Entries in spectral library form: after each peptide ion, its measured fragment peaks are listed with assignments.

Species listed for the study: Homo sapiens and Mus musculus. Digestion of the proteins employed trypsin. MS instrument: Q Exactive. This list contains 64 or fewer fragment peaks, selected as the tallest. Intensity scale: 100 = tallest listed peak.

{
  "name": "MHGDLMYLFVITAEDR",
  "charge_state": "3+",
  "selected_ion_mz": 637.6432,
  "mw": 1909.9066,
  "peaks": [[136.075, 65, "imm Y"], [143.117, 13], [147.112, 17], [157.134, 6], [158.092, 5, "y1-NH3"], [159.090, 7], [159.112, 9], [171.113, 11], [173.091, 5, "int TA"], [173.128, 10], [175.119, 47, "y1"], [183.112, 5], [185.164, 18, "int VI-CO"], [187.106, 8], [187.144, 11, "int IT-CO"], [197.128, 7, "int IT-H2O"], [199.180, 12], [200.138, 10], [201.086, 8, "int AE"], [201.123, 12, "int DL-CO"], [204.134, 6], [213.159, 6, "int VI"], [215.138, 12, "int IT"], [219.148, 14], [227.175, 8], [228.133, 6], [229.117, 7, "int DL"], [233.164, 11, "int LF-CO"], [243.133, 8], [245.130, 5, "int LM"], [261.160, 6, "int LF"], [272.170, 7], [290.145, 20, "y2"], [301.187, 15], [410.676, 6], [419.189, 12, "y3"], [490.223, 47, "y4"], [526.243, 7, "a5"], [554.236, 14, "b5"], [554.756, 6, "b9++"], [591.271, 100, "y5"], [593.284, 6], [625.111, 5], [685.275, 31, "b6"], [704.356, 83, "y6"], [717.303, 7], [749.367, 6], [763.340, 7], [772.348, 6], [796.452, 6], [803.427, 47, "y7"], [820.346, 6, "a7"], [821.396, 11], [830.377, 7], [848.338, 49, "b7"], [919.495, 7], [933.432, 8, "a8"], [943.432, 6], [950.493, 28, "y8"], [961.425, 51, "b8"], [1081.485, 7], [1108.494, 26, "b9"], [1207.567, 11, "b10"], [1209.574, 7]]
}
Certainty: confident, 99%

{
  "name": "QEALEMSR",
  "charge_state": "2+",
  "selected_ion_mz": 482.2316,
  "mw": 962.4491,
  "peaks": [[70.066, 38], [72.081, 19], [74.061, 6], [83.061, 6], [84.045, 24, "imm E-H2O"], [84.081, 18], [86.097, 100, "imm L/I"], [87.056, 6], [101.071, 19, "a1"], [102.055, 7, "imm E"], [104.053, 6, "imm M"], [110.071, 16], [112.087, 4, "imm R-NH3"], [114.055, 4], [120.081, 7], [129.066, 5], [129.102, 25], [130.086, 8], [136.075, 9], [141.102, 5], [147.113, 13], [157.133, 9, "int AL-CO"], [158.092, 6, "y1-NH3"], [173.128, 11], [175.119, 25, "y1"], [182.129, 11], [183.112, 10], [185.129, 5, "int AL"], [185.164, 6], [195.076, 6], [200.139, 15], [201.123, 4], [210.123, 5], [212.102, 17], [213.087, 6], [230.113, 10, "a2"], [232.140, 6], [233.131, 5], [240.097, 15, "b2-H2O"], [241.081, 8, "b2-NH3"], [243.134, 5, "int LE"], [245.123, 4, "y2-NH3"], [258.108, 6, "b2"], [262.151, 10, "y2"], [281.124, 5], [311.134, 5, "b3-H2O"], [312.118, 7, "b3-NH3"], [393.190, 25, "y3"], [434.236, 5], [446.210, 8], [464.216, 5], [472.763, 11], [473.224, 58, "precursor-H2O++"], [504.224, 5, "y4-H2O"], [522.233, 39, "y4"], [535.283, 15], [589.291, 5], [635.316, 18, "y5"], [648.363, 3], [705.357, 4], [706.354, 30, "y6"], [735.399, 17], [794.356, 4], [835.390, 4, "y7"]]
}
Certainty: confident, 99%

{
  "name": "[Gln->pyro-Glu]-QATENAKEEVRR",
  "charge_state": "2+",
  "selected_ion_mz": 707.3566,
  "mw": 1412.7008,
  "peaks": [[98.055, 3], [102.056, 4, "imm E"], [110.071, 4], [112.087, 8, "imm R-NH3"], [115.086, 2], [120.081, 5], [129.102, 20], [129.112, 2, "imm R"], [130.086, 3], [147.113, 4], [157.109, 4, "y1-H2O"], [158.093, 2, "y1-NH3"], [175.119, 52, "y1"], [202.576, 2], [219.149, 5], [235.108, 3], [244.166, 4], [270.186, 2], [272.171, 4], [274.186, 2], [284.126, 2, "b3"], [395.158, 2, "b4-H2O"], [408.740, 4, "y6++"], [409.236, 2], [430.284, 9, "y3"], [431.293, 4], [434.833, 2], [435.726, 3], [444.258, 5, "y7++"], [492.766, 5, "y8-NH3++"], [497.783, 6], [501.277, 24, "y8++"], [527.211, 3, "b5"], [542.305, 2, "y4-NH3"], [559.330, 6, "y4"], [598.247, 8, "b6"], [620.313, 3, "b11++"], [629.305, 9], [634.333, 2], [656.341, 3], [664.834, 4], [667.316, 3], [668.831, 3], [671.348, 5, "y5-NH3"], [675.828, 5], [677.338, 10], [684.843, 3], [685.331, 6], [685.843, 7], [688.365, 3, "y5"], [689.841, 4], [690.338, 8], [698.356, 20, "precursor-H2O++"], [698.845, 100, "precursor-NH3++"], [701.336, 2], [748.423, 4], [799.436, 4, "y6-NH3"], [816.479, 3, "y6"], [855.379, 7, "b8"], [870.472, 3, "y7-NH3"], [984.424, 7, "b9"], [1239.597, 18, "b11"], [1243.875, 2], [1257.598, 9]]
}
Certainty: confident, 99%

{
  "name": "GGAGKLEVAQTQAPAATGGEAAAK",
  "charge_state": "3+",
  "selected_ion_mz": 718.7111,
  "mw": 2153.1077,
  "peaks": [[169.097, 11, "int AP"], [186.087, 2, "b3"], [186.124, 5, "int GK"], [200.103, 10, "int AQ"], [212.103, 6, "int QT-H2O"], [218.150, 3, "y2"], [230.113, 14, "int QT"], [240.134, 8, "int APA"], [283.140, 4, "int AQT-H2O"], [289.187, 2, "y3"], [301.151, 7, "int AQT"], [340.161, 3], [341.183, 2, "int PAAT"], [360.224, 5, "y4"], [371.203, 5, "b5"], [392.222, 5, "b9++"], [411.199, 2], [412.177, 2], [429.208, 2, "int AQTQ"], [442.249, 2], [456.250, 6, "b10++"], [463.241, 6, "y11-H2O++"], [472.246, 40, "y11++"], [484.287, 5, "b6"], [489.259, 2], [497.770, 10, "b11-H2O++"], [500.246, 2], [506.283, 6], [506.777, 11, "b11++"], [507.765, 6, "y12++"], [546.288, 4, "y6"], [553.282, 3], [558.252, 3], [561.798, 6, "b12-H2O++"], [570.805, 2, "b12++"], [584.265, 4], [597.316, 4, "b13-H2O++"], [603.307, 13, "y7"], [606.323, 13, "b13++"], [613.331, 10, "b7"], [655.299, 4], [684.380, 3], [704.357, 17, "y8"], [709.382, 7], [709.877, 8], [712.399, 21, "b8"], [726.327, 5], [775.394, 21, "y9"], [783.436, 21, "b9"], [797.375, 5], [846.432, 15, "y10"], [911.494, 16, "b10"], [913.488, 2], [925.473, 5, "y11-H2O"], [943.485, 100, "y11"], [994.531, 4, "b11-H2O"], [1012.541, 7, "b11"], [1014.523, 23, "y12"], [1125.556, 3, "y13-NH3"], [1140.605, 4, "b12"], [1142.586, 3, "y13"], [1193.630, 3, "b13-H2O"], [1211.639, 13, "b13"], [1243.628, 3, "y14"]]
}
Certainty: confident, 99%